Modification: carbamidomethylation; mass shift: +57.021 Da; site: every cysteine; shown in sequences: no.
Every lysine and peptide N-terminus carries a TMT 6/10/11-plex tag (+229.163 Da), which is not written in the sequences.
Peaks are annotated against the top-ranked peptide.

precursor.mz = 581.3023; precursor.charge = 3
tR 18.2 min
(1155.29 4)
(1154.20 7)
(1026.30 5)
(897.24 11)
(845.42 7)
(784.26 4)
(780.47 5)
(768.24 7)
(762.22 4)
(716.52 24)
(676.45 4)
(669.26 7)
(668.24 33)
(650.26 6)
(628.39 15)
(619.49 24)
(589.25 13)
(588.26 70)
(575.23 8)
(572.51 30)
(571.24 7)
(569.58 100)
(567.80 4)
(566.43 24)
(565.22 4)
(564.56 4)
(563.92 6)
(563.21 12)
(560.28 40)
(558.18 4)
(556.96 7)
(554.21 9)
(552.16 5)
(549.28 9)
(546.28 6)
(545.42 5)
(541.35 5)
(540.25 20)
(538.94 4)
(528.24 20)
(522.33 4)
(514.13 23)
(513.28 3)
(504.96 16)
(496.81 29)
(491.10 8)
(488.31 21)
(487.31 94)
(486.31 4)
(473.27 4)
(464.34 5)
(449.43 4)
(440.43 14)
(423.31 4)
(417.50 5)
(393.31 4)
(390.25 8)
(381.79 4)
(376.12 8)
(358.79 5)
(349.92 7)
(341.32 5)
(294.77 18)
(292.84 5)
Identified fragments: y_5^2+ = 294.77, y_6^2+ = 358.79, y_3 = 390.25, y_7^2+ = 423.31, b_7-18^2+ = 440.43, b_7^2+ = 449.43, y_4-18 = 473.27, b_3 = 487.31, b_3 iso1 = 488.31, b_8-18^2+ = 504.96, b_8^2+ = 514.13, b_4-18 = 566.43, precursor-18^3+ = 575.23, y_5 = 588.26, y_5 iso1 = 589.25, y_11-18^2+ = 619.49, y_11^2+ = 628.39, y_6 = 716.52, y_7 = 845.42
Peptide: SGLPPSEEQPTSQR - 99%
Elemental formula: C70[13C]4H121N20[15N]O27; Theoretical neutral mass: 1740.8845 Da; Error: +0.3 ppm; Cleavages seen: 5 of 13; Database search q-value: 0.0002; Protein's organism: Homo sapiens; Order not fixed by the main ion series: S1-L3, P4-E7, P10-T11, S12-R14

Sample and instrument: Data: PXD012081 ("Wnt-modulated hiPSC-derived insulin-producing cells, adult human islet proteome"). Sample from Homo sapiens. Recorded for this sample: run type: fraction series; material: hiPSC-derived pancreatic endocrine cells and adult pancreatic islets (mixed in TMT pool); extract: basic pH reversed-phase peptide fraction. Proteins were digested with trypsin. The measurements used Orbitrap Fusion as the mass spectrometer and CID for fragmentation. The fragment scans are low resolution (about ±0.5 m/z).